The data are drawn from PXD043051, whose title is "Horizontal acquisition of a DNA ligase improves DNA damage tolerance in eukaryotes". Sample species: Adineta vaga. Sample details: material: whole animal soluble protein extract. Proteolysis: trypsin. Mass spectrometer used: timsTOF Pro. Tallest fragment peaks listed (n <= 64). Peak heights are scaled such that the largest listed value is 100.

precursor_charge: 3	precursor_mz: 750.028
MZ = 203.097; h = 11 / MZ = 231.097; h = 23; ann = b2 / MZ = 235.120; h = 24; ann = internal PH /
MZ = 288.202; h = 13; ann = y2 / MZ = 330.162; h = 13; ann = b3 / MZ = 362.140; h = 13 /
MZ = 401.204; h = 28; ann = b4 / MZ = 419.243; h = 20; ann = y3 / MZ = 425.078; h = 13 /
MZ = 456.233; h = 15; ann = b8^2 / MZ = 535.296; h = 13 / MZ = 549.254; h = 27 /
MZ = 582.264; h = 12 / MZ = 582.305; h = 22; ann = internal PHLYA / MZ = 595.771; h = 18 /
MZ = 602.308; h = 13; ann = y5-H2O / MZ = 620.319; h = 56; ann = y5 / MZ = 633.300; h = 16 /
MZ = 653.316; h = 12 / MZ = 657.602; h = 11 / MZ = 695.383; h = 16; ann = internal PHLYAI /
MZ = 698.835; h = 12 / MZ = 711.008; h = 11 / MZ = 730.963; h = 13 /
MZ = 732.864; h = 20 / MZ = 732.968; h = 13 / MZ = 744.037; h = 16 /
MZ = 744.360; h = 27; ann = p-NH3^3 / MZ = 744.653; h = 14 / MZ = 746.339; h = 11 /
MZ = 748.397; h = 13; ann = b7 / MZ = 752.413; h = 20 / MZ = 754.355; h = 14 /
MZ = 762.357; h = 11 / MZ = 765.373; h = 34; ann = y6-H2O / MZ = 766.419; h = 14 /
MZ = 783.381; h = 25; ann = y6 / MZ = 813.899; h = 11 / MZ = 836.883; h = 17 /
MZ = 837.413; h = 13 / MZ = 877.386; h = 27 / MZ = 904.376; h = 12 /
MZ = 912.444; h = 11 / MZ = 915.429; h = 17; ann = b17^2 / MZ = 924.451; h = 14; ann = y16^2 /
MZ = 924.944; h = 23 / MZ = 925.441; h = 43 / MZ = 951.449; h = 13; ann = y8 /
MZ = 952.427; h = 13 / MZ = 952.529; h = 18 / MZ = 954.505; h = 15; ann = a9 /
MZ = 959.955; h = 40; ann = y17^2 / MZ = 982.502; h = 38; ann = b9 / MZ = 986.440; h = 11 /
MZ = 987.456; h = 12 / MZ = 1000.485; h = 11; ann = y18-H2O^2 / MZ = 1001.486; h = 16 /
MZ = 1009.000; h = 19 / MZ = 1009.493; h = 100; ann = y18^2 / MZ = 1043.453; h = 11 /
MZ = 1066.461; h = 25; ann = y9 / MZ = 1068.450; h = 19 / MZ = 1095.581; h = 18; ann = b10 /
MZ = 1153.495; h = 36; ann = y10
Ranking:
1. TEVAPHLYAISDN(-17.03)AYSNMLR	0.75
2. something unlisted	0.25